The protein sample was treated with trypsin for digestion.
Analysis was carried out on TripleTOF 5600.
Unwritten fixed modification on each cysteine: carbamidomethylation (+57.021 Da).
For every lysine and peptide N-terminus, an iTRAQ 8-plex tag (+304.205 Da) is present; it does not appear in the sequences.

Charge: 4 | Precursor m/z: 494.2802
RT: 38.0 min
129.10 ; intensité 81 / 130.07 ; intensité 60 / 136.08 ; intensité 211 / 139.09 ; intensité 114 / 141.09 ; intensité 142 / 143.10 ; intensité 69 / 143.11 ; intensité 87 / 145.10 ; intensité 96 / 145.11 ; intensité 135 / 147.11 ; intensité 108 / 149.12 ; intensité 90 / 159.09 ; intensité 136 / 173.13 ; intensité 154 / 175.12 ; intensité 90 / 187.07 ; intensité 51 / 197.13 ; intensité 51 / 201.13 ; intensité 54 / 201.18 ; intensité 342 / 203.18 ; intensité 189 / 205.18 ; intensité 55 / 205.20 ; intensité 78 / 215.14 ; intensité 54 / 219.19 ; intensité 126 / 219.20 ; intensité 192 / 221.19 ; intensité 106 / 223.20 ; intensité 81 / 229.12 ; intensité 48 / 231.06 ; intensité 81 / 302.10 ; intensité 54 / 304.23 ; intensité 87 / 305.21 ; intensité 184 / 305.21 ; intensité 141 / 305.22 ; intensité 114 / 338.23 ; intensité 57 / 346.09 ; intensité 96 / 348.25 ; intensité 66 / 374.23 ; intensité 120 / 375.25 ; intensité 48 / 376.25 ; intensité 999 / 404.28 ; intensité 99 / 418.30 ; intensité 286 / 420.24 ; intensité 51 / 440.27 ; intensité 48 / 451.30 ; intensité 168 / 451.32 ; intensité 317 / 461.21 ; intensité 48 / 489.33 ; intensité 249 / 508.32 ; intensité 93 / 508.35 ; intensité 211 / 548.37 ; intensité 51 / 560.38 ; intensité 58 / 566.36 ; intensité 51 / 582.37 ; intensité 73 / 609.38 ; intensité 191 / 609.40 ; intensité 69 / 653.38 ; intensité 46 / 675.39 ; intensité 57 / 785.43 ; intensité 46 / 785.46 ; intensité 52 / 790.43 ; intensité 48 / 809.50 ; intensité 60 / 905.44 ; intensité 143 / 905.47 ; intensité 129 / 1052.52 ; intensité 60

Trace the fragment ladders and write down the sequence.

Since the precursor at m/z 494.2802 has charge 4+, its neutral mass is 1973.092 Da.

The y ions, taken from the C-terminus, build up from water plus a proton (19.018):
y1 451.32: +432.30 = K(+304.21)
y2 508.35: +57.03 = G
y3 609.38: +101.03 = T
y5 809.50: +200.12 = a gap, perhaps L/I + S, or T + V
Remaining mass between the last y ion and MH+: 1164.60 = an unassigned stretch

Start at 1.007 (a proton) and follow the b series from the N-terminus:
b1 376.25: +375.24 = A with the terminal +304.21
b2 489.33: +113.08 = L/I
b3 560.38: +71.05 = A
b4 675.39: +115.01 = D
b5 790.43: +115.04 = D
b6 905.44: +115.01 = D
b7 1052.52: +147.08 = F

From b 1052.52, y 809.50 and the neutral mass: 113.09 = L/I

Partial sequence: ALADDDFL[200.12 Da]TGK. I and L are not distinguished.

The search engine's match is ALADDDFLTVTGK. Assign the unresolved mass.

200.12 = TV (calculated 200.116)
The whole peptide comes to 1973.093 Da, against 1973.092 measured.

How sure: 99%
Identified fragments: 302.10 int. ADD; 346.09 int. DDD; 348.25 a1; 376.25 b1; 451.32 y1; 489.33 b2; 508.35 y2; 560.38 b3; 609.38 y3; 675.39 b4; 790.43 b5; 809.50 y5; 905.44 b6; 1052.52 b7